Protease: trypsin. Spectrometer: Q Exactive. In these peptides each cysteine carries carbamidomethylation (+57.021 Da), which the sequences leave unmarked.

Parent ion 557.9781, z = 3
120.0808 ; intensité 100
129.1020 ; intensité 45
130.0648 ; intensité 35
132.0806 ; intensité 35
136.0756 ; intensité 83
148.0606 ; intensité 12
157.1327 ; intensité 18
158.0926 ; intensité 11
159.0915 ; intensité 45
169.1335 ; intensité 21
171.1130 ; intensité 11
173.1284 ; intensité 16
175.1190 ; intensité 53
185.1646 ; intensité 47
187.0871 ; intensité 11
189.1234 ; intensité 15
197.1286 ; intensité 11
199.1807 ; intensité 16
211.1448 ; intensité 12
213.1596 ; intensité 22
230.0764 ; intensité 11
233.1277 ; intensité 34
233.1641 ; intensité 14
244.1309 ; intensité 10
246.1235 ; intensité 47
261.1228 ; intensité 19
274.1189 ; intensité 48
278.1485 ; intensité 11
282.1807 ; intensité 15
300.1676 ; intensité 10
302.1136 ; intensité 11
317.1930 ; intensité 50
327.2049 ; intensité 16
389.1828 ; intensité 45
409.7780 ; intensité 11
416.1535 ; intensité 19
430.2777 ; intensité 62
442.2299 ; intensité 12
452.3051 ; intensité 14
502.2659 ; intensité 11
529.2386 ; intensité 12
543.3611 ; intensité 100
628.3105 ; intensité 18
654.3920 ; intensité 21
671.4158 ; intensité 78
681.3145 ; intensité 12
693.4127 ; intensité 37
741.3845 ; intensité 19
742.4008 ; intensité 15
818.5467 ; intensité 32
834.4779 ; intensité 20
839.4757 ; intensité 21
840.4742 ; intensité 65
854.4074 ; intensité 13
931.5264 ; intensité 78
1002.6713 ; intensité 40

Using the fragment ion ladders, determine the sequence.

A precursor at m/z 557.9781 with charge 3+ means a neutral mass of 1670.912 Da.

Start at 19.018 (water plus a proton) and follow the y series from the C-terminus:
y1 175.1190: +156.1012 = R
y3 317.1930: +142.0740 = tentatively A + A
y4 430.2777: +113.0847 = L/I
y5 543.3611: +113.0834 = L/I
y6 671.4158: +128.0547 = Q
y7 834.4779: +163.0621 = Y
y8 931.5264: +97.0485 = P
From the final y ion to the whole peptide (MH+): 740.39 = a gap of unknown composition

b series (read from the N-terminus; start 1.007, a proton):
b2 213.1596: +212.1523 = a gap that fits L/I + V (order open)
b3 327.2049: +114.0453 = N
b4 442.2299: +115.0250 = D
b5 628.3105: +186.0806 = W
b6 741.3845: +113.0740 = L/I

These singly charged ions give only part of the sequence: <gap 212.1523>NDWLPYQLL<gap 142.0740>R. Leu and Ile weigh the same, so both are written L.

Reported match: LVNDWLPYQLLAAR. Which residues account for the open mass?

The gap of 212.1523 is LV, calculated 212.152.
The gap of 142.0740 is AA, calculated 142.074.
Calculated mass 1670.914 Da; observed 1670.912 Da.

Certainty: near certain
Ion assignments: y1 = 175.1190 | y3 = 317.1930 | y4 = 430.2777 | y5 = 543.3611 | y6 = 671.4158 | y7 = 834.4779 | y8 = 931.5264 | b2 = 213.1596 | b3 = 327.2049 | b4 = 442.2299 | b5 = 628.3105 | b6 = 741.3845 | y1-17 = 158.0926 | y3-17 = 300.1676 | y6-17 = 654.3920 | a2 = 185.1646 | int. LP = 211.1448 | int. ND = 230.0764 | int. PY-28 = 233.1277 | int. PY = 261.1228 | int. DW-28 = 274.1189 | int. DW = 302.1136 | int. PYQ = 389.1828 | int. NDW = 416.1535 | int. LPYQ = 502.2659 | int. NDWL = 529.2386 | imm Y = 136.0756 | imm W = 159.0915